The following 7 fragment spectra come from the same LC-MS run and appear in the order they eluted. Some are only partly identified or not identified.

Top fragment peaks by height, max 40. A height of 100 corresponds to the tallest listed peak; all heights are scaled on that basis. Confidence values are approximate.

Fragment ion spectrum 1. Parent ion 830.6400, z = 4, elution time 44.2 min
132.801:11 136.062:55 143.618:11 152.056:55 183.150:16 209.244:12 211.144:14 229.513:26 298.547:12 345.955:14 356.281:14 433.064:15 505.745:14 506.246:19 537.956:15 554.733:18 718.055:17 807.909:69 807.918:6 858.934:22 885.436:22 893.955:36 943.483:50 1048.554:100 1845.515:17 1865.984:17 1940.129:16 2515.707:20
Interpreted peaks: y13²⁺ (807.91); y15²⁺ +AT (893.96); y16²⁺ +V (943.48); y18²⁺ +PL (1048.55); y15-NH3²⁺ (885.44)
Best candidate: GSAS[Phospho]PHKSS[Phospho]PQPLVATPSQHHQQQQQQIK (less likely); alternatively GSAS[Phospho]PHKS[Phospho]SPQPLVATPSQHHQQQQQQIK (less likely); alternatively GS[Phospho]AS[Phospho]PHKSSPQPLVATPSQHHQQQQQQIK (less likely); alternatively GS[Phospho]ASPHKSS[Phospho]PQPLVATPSQHHQQQQQQIK (less likely)
The peaks do not settle the modification site.
Neutral mass: 3318.531 Da

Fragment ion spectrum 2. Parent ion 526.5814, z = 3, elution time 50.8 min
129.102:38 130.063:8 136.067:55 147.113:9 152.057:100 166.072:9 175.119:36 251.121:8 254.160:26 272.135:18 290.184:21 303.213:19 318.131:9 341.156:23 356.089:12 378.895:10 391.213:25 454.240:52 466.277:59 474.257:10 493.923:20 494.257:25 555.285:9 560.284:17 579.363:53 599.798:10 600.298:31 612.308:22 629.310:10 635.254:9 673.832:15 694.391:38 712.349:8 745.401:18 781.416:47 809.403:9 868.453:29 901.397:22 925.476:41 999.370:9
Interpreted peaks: y1 +R (175.12); y2 +K (303.21); y3 +Y (466.28); y4 +L (579.36); y4²⁺ (290.18); y5 +D (694.39); y6 +S (781.42); y6²⁺ (391.21); y7 +S (868.45); y8 +G (925.48); b2 +RD (272.14); b9 (999.37); b3-H3PO4 (341.16); b4-H3PO4 (454.24); b5-H3PO4 (555.29); b5-H2O (635.25); b5-H2O²⁺ (318.13); b6-H3PO4 (612.31); b9-H3PO4 (901.40); p-H3PO4³⁺ (493.92); p-H3PO4³⁺ iso1 (494.26)
Best candidate: RDS[Phospho]LTGSSDLYKR (almost certain)
Modifications: phosphorylation on S3
Molecular formula: C62H105N20O26P
Share of listed intensity explained: 59%
Backbone bonds with an ion: 9 of 12
Neutral mass: 1576.722 Da

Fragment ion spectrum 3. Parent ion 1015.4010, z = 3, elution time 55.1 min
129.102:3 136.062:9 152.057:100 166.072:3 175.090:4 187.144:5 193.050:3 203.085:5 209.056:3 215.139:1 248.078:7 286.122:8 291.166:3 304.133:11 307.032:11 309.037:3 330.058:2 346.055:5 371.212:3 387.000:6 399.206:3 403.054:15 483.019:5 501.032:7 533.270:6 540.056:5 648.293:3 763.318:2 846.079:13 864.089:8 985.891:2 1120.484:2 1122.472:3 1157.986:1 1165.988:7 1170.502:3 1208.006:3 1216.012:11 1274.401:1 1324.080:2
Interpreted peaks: y3 +GSK (291.17); y5 +NQ (533.27); y6 +D (648.29); y7 +D (763.32); b2 +MA (203.09); b3 +T (304.13); y1-H2O (129.10); y11-H3PO4 (1274.40); b3-H2O (286.12); b4-H2O (399.21); a2 (175.09)
Best candidate: MATLTSGGEKPNKDLES[Phospho]C[Carbamidomethyl]S[Phospho]DDDNQGSK (more likely than not)
Neutral mass: 3043.181 Da

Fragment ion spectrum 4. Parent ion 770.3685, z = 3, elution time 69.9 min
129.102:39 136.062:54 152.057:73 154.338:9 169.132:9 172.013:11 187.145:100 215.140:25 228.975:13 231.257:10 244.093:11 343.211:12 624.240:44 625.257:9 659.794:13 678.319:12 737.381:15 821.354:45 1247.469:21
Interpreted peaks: y3 +PAR (343.21); y6 +M[Oxidation]TS (678.32); y10 (1247.47); y10²⁺ (624.24); y14²⁺ (821.35); b2 +TL (215.14); a2 (187.15)
Best candidate: TLEPVKPPTVPNDY[Phospho]M[Oxidation]TSPAR (highly likely); alternatively TLEPVKPPTVPNDYM[Oxidation]TS[Phospho]PAR (less likely)
The peaks do not settle the modification site.
Modifications: phosphorylation on Y14 and oxidation on M15
Molecular formula: C98H158N25O35PS
Share of listed intensity explained: 50%
Backbone bonds with an ion: 5 of 19
Neutral mass: 2308.084 Da

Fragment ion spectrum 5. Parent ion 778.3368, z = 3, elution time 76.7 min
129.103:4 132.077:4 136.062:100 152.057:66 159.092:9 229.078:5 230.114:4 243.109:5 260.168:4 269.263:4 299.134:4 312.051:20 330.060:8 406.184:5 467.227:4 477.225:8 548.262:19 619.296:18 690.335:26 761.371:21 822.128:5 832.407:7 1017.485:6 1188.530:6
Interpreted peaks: y3 +AC[Carbamidomethyl]R (406.18); y4 +A (477.23); y5 +A (548.26); y6 +A (619.30); y7 +A (690.34); y8 +A (761.37); y9 +A (832.41); y12 +GGA (1017.49); b3 +SAA (230.11); b4-H2O (299.13); GGGA internal (243.11)
Best candidate: SAASSSVSFS[Phospho]PGGGGGGAAAAAAAAC[Carbamidomethyl]R (about even); alternatively SAAS[Phospho]SSVSFSPGGGGGGAAAAAAAAC[Carbamidomethyl]R (less likely); alternatively SAASSSVS[Phospho]FSPGGGGGGAAAAAAAAC[Carbamidomethyl]R (less likely); alternatively SAASSS[Phospho]VSFSPGGGGGGAAAAAAAAC[Carbamidomethyl]R (less likely)
The peaks do not settle the modification site.
Neutral mass: 2331.989 Da

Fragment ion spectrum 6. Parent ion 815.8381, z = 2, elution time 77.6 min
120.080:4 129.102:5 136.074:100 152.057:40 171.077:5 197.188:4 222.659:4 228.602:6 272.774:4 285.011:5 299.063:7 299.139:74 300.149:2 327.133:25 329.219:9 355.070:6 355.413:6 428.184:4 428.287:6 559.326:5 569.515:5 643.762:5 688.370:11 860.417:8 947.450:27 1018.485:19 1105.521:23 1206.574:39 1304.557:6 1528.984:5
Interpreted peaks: y12 (1304.56); b2 +YY (327.13); b3 +T (428.18); y1-H2O (129.10); y3-H3PO4 (329.22); y4-H3PO4 (428.29); y5-H3PO4 (559.33); y6-H3PO4 (688.37); y8-H3PO4 (860.42); y9-H3PO4 (947.45); y10-H3PO4 (1018.49); y11-H3PO4 (1105.52); y12-H3PO4 (1206.57); y12-H2O²⁺ (643.76); a2 (299.14); imm Y (136.07)
Best candidate: YYTSASGDEMVS[Phospho]LK (almost certain)
Modifications: phosphorylation on S12
Molecular formula: C67H104N15O28PS
Share of listed intensity explained: 78%
Backbone bonds with an ion: 2 of 13
Neutral mass: 1629.662 Da

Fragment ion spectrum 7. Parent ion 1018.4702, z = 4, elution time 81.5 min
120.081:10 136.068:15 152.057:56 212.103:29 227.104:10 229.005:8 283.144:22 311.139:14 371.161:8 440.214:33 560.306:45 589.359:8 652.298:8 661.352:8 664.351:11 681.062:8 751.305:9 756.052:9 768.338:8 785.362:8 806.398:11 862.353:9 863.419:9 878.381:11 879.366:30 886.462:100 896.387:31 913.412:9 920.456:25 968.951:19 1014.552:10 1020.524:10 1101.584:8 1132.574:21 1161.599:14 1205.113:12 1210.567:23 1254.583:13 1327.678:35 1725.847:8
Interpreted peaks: y5 (560.31); y6 +T (661.35); y8 +PQ (886.46); y9 +K (1014.55); y10 +S (1101.58); y12 +PE (1327.68); y12²⁺ (664.35); y17²⁺ (968.95); y22²⁺ (1210.57); b2 +FY (311.14); b6 (768.34); b7 +Q (896.39); y15-H3PO4²⁺ (806.40); y16-H3PO4 (1725.85); y16-H3PO4²⁺ (863.42); y22-H3PO4²⁺ (1161.60); y23-H3PO4²⁺ (1205.11); b6-NH3 (751.31); b7-H2O (878.38); b7-NH3 (879.37); a2 (283.14); PN internal (212.10); PE internal (227.10); PNLD internal (440.21); imm F (120.08)
Best candidate: FYSQQNQPNLDTQSGPESLLNSQS[Phospho]PESKPQTPSQTK (about even); alternatively FYSQQNQPNLDTQSGPESLLNS[Phospho]QSPESKPQTPSQTK (less likely)
The peaks do not settle the modification site.
Neutral mass: 4069.852 Da

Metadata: The biological material was derived from Homo sapiens. The sample: strain: Nalm-6; material: leukaemia cells isolated from co-culture; health: acute lymphoblastic leukaemia; medium: RPMI 1640 with 10% FBS; extract: phosphopeptides (TiO2 enrichment). The peptides result from digestion with trypsin. Acquisition instrument: Q Exactive.